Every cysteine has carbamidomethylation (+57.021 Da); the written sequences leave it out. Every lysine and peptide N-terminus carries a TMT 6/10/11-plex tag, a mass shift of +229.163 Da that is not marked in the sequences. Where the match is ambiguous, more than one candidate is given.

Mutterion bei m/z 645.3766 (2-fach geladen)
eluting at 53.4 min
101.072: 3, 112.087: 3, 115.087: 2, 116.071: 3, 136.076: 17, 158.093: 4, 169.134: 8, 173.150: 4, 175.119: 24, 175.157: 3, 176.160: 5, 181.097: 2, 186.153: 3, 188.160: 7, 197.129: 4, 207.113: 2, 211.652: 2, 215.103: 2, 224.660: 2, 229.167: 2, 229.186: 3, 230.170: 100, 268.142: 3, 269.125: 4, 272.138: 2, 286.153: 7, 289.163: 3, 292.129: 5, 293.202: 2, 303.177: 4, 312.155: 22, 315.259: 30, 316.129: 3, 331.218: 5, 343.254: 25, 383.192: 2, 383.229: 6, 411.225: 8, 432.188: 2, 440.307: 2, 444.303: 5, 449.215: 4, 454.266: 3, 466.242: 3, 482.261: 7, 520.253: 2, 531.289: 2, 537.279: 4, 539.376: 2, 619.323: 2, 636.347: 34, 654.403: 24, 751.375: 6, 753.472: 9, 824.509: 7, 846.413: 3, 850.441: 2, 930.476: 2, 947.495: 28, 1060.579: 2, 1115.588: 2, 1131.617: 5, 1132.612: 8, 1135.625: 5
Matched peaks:
| m/z | ion |
|---|---|
| 175.119 | y1+ +R |
| 303.177 | y2+ +Q |
| 466.242 | y3+ +Y |
| 537.279 | y4+ +A |
| 636.347 | y5+ +V |
| 751.375 | y6+ +D |
| 850.441 | y7+ +V |
| 947.495 | y8+ +P |
| 343.254 | b1+ +L |
| 440.307 | b2+ +P |
| 539.376 | b3+ +V |
| 654.403 | b4+ +D |
| 753.472 | b5+ +V |
| 824.509 | b6+ +A |
| 158.093 | y1-NH3+ |
| 286.153 | y2-NH3+ |
| 449.215 | y3-NH3+ |
| 520.253 | y4-NH3+ |
| 619.323 | y5-NH3+ |
| 930.476 | y8-NH3+ |
| 315.259 | a1+ |
| 169.134 | PV-CO internal |
| 197.129 | PV internal |
| 215.103 | VD internal |
| 292.129 | YQ internal |
| 312.155 | PVD internal |
| 411.225 | PVDV internal |
| 482.261 | PVDVA internal |
| 101.072 | imm(Q) |
| 112.087 | imm(R-NH3) |
| 136.076 | imm(Y) |
| 230.170 | whole tag |
Sequence: LPVDVAYQR
Reliability: 99%
Modified residues: only the fixed ones
Molecular formula: C56[13C]4H97N14[15N]O16
Calculated mass: 1288.7342 Da
Mass error: +3.4 ppm
Share of listed intensity explained: 79%
Bond coverage: 8 of 8
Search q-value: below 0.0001
Species: Mus musculus

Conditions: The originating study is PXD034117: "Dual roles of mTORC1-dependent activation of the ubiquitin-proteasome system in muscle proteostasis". This one is from Mus musculus. Sample details: material: skeletal muscle. The proteins were cleaved with trypsin. The mass spectrometer was Q Exactive HF.